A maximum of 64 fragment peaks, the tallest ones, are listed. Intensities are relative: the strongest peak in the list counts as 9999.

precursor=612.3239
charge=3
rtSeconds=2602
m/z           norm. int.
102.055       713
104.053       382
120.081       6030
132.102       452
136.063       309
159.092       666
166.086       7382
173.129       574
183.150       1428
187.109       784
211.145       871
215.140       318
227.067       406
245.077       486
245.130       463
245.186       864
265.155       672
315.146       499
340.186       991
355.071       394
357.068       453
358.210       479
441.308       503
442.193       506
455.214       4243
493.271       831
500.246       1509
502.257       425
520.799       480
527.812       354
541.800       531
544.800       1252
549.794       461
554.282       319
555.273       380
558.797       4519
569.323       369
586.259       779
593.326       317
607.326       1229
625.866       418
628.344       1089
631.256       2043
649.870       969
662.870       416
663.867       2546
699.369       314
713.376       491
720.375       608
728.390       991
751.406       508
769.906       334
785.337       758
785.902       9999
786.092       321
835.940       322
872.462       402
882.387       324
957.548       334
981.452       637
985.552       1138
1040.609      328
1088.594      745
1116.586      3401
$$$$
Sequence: RDIDKPFLMPIEDVF
Confidence: 90%
Competing matches: n/a
PTMs: none; Theoretical neutral mass: 1833.9335 Da; Mass error: +8.9 ppm; Share of listed intensity explained: 73%; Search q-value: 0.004; Order taken from the database: R1-D4, P6-F7
Ion assignments:
102.055	imm(E)
104.053	imm(M)
120.081	imm(F)
166.086	y1
183.150	int. PI-CO
211.145	int. PI
227.067	int. ED-H2O
245.077	int. ED
245.130	int. PF
265.155	y2
340.186	int. PIE
358.210	int. PFL
455.214	int. PIED
493.271	b8++
500.246	b4
549.794	b9-H2O++
554.282	int. PIEDV
558.797	b9++
607.326	b10++
628.344	b5
663.867	b11++
728.390	b12++
785.902	b13++
872.462	b7
957.548	a8
985.552	b8
1088.594	a9
1116.586	b9

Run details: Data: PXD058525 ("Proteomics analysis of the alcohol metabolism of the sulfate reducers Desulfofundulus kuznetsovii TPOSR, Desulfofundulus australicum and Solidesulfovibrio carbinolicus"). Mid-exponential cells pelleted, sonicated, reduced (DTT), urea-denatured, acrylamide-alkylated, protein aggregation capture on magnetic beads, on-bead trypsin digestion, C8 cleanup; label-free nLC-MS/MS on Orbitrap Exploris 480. Sample conditions: organism: Desulfofundulus kuznetsovii; strain: TPOSR; material: cells; genotype: wild type; treatment: electron donor: lactate (control); dose: 20 mM; time: mid-exponential phase; setting: 55 °C. Digestion was done with trypsin. Acquisition: HCD on Orbitrap Exploris 480.